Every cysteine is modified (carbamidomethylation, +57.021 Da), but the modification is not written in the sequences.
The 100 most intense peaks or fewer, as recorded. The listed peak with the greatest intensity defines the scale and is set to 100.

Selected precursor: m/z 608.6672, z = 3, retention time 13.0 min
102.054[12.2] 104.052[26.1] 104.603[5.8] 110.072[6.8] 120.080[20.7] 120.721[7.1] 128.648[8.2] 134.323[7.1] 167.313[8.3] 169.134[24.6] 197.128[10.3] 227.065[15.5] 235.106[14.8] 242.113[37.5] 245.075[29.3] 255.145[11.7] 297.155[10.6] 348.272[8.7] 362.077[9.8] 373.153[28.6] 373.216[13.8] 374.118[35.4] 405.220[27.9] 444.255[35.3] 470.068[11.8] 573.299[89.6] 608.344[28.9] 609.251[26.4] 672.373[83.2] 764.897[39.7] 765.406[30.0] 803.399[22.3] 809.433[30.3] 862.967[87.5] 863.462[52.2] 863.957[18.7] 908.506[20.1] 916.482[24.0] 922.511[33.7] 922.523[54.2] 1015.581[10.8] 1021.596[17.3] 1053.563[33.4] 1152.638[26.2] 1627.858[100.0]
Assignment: VPVLRPMDLMVEATPR - confident
Modified residues: none; Calculated monoisotopic mass: 1822.9797 Da; Share of listed intensity explained: 59%; Cleavages seen: 9 of 15; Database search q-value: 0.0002; Observed mass: 1822.980 Da; Residues whose order the peaks leave open: L4-D8, T14-R16
Peaks accounted for: y3 (373.22), y4 (444.26), y5 (573.30), y6 (672.37), y7 (803.40), y8 (916.48), y13²⁺ (764.90), y14 (1627.86), y15²⁺ (862.97), b2 (197.13), b8 (908.51), b9 (1021.60), b10 (1152.64), y2-NH3 (255.15), a2 (169.13), E immonium (102.05), M immonium (104.05), y13²⁺ isotope (765.41), y15²⁺ isotope (863.46), y15²⁺ 2nd isotope (863.96)

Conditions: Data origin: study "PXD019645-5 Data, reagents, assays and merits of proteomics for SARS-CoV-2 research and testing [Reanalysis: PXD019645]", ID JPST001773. Cleavage enzyme: trypsin. Instrument used: Orbitrap Fusion Lumos.